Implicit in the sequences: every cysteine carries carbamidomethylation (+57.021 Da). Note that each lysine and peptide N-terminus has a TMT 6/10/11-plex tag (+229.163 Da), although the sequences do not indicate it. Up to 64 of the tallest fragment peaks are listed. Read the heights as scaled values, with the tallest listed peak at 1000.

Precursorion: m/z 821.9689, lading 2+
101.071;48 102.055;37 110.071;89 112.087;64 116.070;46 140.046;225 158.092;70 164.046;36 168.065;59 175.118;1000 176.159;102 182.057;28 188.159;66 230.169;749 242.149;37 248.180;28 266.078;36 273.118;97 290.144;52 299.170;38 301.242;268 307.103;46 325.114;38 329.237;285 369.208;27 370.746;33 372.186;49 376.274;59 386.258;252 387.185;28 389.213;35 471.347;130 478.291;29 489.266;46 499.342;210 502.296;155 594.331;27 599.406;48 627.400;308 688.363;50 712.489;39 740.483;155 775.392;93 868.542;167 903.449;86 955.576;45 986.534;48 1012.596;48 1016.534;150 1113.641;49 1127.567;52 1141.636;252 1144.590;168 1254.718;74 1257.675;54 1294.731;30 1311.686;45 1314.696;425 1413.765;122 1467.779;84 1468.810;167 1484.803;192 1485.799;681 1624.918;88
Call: VGIQLQSGEIVDR 0.99
Chemical formula: C68[13C]4H124N19[15N]O23; Theoretical neutral mass: 1641.9253 Da; Precursor error: -1.2 ppm; Bonds covered: 12 of 12; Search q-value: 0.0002; Protein: 1,4-alpha-glucan branching enzyme (NEMVEDRAFT_v1g165393, A7S1S6); Organism: Nematostella vectensis; Observed mass: 1641.923 Da; Residues whose order the peaks leave open: none
Fragment annotation:
101.071: imm Q
102.055: imm E
112.087: imm R-NH3
158.092: y1-NH3
175.118: y1
230.169: intact tag
242.149: internal-IQ
273.118: y2-NH3
290.144: y2
299.170: internal-GIQ
301.242: a1
329.237: b1
372.186: y3-NH3
386.258: b2
387.185: internal-SGEI
389.213: y3
471.347: a3
499.342: b3
502.296: y4
599.406: a4
627.400: b4
688.363: y6
712.489: a5
740.483: b5
775.392: y7
868.542: b6
903.449: y8
955.576: b7
1012.596: b8
1016.534: y9
1113.641: a9
1127.567: y10-NH3
1141.636: b9
1144.590: y10
1254.718: b10
1257.675: y11
1314.696: y12
1468.810: b12

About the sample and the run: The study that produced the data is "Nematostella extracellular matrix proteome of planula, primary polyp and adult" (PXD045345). The biological source of the sample is Nematostella vectensis. Experimental condition: material: decellularized mesoglea (extracellular matrix). Protease for the digest: trypsin. Recorded on Q Exactive.